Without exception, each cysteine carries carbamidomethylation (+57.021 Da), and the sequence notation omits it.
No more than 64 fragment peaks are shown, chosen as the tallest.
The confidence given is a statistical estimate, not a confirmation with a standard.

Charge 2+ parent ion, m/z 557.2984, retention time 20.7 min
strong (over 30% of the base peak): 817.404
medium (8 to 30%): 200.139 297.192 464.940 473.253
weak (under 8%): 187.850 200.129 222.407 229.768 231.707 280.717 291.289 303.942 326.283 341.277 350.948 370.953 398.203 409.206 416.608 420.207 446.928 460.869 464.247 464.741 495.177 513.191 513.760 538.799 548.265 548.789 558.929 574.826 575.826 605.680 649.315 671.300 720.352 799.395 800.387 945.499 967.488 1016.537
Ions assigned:
420.207  y4
548.265  y5
649.315  y6
720.352  y7
817.404  y8
409.206  y8^2
945.499  y9
473.253  y9^2
1016.537  y10
297.192  b3
967.488  b10
799.395  y8-H2O
464.247  y9-H2O^2
464.741  y9-NH3^2
548.789  prec-NH3^2
200.139  AK internal
398.203  PATQ internal
Best hit: PAKPATQSGEK
Est. probability: 99%
Other contenders: none
PTMs: none | Calculated monoisotopic mass: 1112.5826 Da | Mass error: -0.3 ppm | Intensity explained: 78% | Bond coverage: 8 of 10 | Organism: Chaetomium thermophilum | Neutral mass: 1112.582 Da | Order not shown by the fragments: S8-E10

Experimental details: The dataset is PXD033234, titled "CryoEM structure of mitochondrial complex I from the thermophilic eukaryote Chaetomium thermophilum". Organism(s): Thermochaetoides thermophila. The sample: material: purified mitochondrial complex I. Proteolytic enzyme: trypsin. Data were collected with HCD fragmentation on Orbitrap Fusion Lumos.